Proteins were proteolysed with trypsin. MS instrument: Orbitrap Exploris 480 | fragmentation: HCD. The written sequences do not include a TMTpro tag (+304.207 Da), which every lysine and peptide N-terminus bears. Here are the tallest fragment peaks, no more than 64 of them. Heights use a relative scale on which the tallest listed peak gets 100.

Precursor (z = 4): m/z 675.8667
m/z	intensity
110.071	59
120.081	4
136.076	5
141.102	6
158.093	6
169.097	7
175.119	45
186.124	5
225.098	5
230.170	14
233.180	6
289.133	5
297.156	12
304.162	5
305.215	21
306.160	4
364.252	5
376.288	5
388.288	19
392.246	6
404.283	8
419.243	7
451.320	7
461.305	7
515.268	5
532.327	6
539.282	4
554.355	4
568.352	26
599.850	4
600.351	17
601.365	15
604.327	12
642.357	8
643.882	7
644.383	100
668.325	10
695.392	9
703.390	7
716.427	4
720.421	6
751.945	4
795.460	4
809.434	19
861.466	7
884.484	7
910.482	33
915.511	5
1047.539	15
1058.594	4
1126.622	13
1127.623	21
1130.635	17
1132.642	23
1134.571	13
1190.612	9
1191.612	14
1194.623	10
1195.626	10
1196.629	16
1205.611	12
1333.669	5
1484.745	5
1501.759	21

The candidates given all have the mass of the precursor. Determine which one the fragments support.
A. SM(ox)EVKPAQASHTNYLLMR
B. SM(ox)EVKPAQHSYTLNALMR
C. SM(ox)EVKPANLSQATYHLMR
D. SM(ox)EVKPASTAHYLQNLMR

A, that is, SM(ox)EVKPAQASHTNYLLMR. The b and y ion matches total 16 for A, 11 for B, 9 for C and 9 for D.

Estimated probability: 0.99
Fragment assignments: 110.071 -> imm(H) | 136.076 -> imm(Y) | 158.093 -> y1-17 | 175.119 -> y1 | 289.133 -> y2-17 | 297.156 -> int(PAQ) | 305.215 -> cleaved tag | 306.160 -> y2 | 364.252 -> a1 | 392.246 -> b1 | 419.243 -> y3 | 515.268 -> y8-18^2+ | 532.327 -> y4 | 539.282 -> b2 | 600.351 -> b5^2+ | 604.327 -> b3-64 | 668.325 -> b3 | 695.392 -> y5 | 703.390 -> b4-64 | 809.434 -> y6 | 910.482 -> y7 | 1047.539 -> y8 | 1134.571 -> y9 | 1205.611 -> y10 | 1333.669 -> y11 | 1484.745 -> y13-17 | 1501.759 -> y13